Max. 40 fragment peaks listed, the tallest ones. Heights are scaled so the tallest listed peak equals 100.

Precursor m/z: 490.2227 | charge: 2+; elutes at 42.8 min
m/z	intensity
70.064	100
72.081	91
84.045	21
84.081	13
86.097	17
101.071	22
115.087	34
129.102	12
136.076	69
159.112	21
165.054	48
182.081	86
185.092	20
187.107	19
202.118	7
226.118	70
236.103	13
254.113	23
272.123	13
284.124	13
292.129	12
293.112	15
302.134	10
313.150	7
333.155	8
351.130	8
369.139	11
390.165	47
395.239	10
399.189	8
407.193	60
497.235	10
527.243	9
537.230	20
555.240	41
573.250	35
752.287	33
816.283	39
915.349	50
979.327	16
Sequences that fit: {"VSDPSSPQY": "almost certain, 99%"}
Modifications: none | Chemical formula: C42H62N10O17 | Error: +1.4 ppm | Share of listed intensity explained: 70% | Bond coverage: 5 of 8 | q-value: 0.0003 | Source protein: Tripeptidyl-peptidase 1 (TPP1, O14773) | Position in protein: 68-76 | Residues whose order the peaks leave open: V1-S2, P7-Q8
Annotated peaks:
Imm-P: 70.064
Imm-V: 72.081
Imm-Q-17: 84.045
Imm-Q: 101.071
Imm-Y: 136.076
a2: 159.112
y1: 182.081
int. PS: 185.092
b2: 187.107
int. PQ: 226.118
int. PSS-18: 254.113
int. PSS: 272.123
b3-18: 284.124
y2-18: 292.129
y2-17: 293.112
b3: 302.134
int. SPQ: 313.150
y3-17: 390.165
b4: 399.189
y3: 407.193
int. PSSPQ: 497.235
b6-18: 555.240
b6: 573.250

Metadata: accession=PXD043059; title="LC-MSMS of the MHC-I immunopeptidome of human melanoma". Species: Homo sapiens. Proteolytic digestion was not part of the sample preparation. Source instrument: orbitrap.